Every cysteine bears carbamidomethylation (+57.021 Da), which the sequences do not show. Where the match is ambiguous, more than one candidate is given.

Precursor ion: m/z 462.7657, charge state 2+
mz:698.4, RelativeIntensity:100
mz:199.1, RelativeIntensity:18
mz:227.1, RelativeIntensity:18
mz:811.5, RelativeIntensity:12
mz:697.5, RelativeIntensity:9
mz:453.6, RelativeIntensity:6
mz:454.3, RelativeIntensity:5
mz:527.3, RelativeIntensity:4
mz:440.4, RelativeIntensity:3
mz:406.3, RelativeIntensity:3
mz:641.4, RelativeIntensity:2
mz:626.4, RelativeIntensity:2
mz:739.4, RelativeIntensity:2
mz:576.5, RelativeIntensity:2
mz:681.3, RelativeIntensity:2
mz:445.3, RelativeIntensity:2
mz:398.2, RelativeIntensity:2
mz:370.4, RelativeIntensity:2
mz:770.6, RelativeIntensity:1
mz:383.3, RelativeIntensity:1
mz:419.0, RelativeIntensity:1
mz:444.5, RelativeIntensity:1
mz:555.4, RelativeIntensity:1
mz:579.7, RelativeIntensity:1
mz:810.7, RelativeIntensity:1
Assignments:
383.3  y3 +LDK[Label:13C(6)15N(2)]
527.3  y5 +GS
641.4  y6 +N
698.4  y7 +G
811.5  y8 +L
406.3  y8 2+
227.1  b2 +IL
199.1  a2
ID: ILGNGSLDK[Label:13C(6)15N(2)] (0.99)
PTMs: a heavy SILAC label on K9; Formula: C33[13C]6H69N9[15N]2O14; Calculated monoisotopic mass: 923.5167 Da; Explained intensity: 79%; Cleavages seen: 5 of 8; Protein: Large ribosomal subunit protein uL15 (rplO, A6QJ73); Residues: 111-119; Organism: Staphylococcus aureus; Observed mass: 923.517 Da; Residues the ladder does not order: G5-S6, L7-K9

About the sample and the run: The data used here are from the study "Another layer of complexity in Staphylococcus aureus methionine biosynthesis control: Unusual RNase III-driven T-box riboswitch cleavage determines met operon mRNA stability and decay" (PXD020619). Source species: Staphylococcus aureus subsp. aureus str. Newman. Digestion was done with trypsin. Fragmentation used: CID. Fragments were measured at unit resolution, so match them within 0.5 m/z.